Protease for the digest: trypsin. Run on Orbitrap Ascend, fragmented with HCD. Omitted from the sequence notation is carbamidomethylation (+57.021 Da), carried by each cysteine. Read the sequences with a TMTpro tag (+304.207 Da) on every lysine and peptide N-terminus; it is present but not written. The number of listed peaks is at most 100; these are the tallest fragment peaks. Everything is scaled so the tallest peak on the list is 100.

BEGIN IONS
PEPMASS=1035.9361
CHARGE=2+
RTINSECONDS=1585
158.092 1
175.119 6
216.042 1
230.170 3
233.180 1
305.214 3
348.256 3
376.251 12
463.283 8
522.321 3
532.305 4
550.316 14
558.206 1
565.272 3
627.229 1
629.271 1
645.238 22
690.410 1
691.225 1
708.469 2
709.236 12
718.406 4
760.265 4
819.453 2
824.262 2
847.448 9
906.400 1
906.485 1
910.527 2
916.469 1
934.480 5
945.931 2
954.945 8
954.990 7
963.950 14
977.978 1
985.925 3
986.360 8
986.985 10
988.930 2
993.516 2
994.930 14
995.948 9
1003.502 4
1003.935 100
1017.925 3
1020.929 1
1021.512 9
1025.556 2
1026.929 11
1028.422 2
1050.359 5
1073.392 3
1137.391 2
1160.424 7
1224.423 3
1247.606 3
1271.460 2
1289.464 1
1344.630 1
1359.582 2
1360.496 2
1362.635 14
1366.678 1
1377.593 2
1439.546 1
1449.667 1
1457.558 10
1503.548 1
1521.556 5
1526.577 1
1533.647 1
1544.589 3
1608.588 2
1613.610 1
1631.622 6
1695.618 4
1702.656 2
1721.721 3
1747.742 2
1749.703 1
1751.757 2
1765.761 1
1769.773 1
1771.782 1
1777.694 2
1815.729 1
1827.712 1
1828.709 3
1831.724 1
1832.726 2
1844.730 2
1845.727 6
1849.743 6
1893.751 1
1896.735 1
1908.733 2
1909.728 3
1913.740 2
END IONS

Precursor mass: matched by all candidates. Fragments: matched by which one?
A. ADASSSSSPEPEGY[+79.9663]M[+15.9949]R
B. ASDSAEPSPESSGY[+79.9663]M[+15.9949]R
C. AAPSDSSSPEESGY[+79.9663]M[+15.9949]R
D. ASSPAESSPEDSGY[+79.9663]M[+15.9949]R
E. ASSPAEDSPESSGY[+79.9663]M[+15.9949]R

Best fit: D

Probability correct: 0.99
Identified fragments:
y1-NH3	158.09
y1	175.12
immonium Y(ph)	216.04
tag ion	305.21
a1	348.26
b1	376.25
b2	463.28
a3	522.32
b3-H2O	532.31
b3	550.32
y4-CH4SO	558.21
y5-CH4SO	645.24
a5	690.41
y5-H2O	691.23
y5	709.24
b5	718.41
y6-CH4SO	760.27
a6	819.45
y6	824.26
b6	847.45
a7	906.49
b7-H2O	916.47
b7	934.48
y8-CH4SO	986.36
a8	993.52
b8-H2O	1003.50
precursor-CH4SO^2	1003.94
b8	1021.51
precursor-H2O^2	1026.93
y8	1050.36
y9-CH4SO	1073.39
y9	1137.39
y10-CH4SO	1160.42
y10	1224.42
b10	1247.61
y11-CH4SO	1289.46
b11-H2O	1344.63
y12-CH4SO	1360.50
b11	1362.64
b12	1449.67
y13-CH4SO	1457.56
y13-H2O	1503.55
y13	1521.56
y14-CH4SO	1544.59
y14	1608.59
y15-CH4SO	1631.62
y15	1695.62
a14	1721.72
b14	1749.70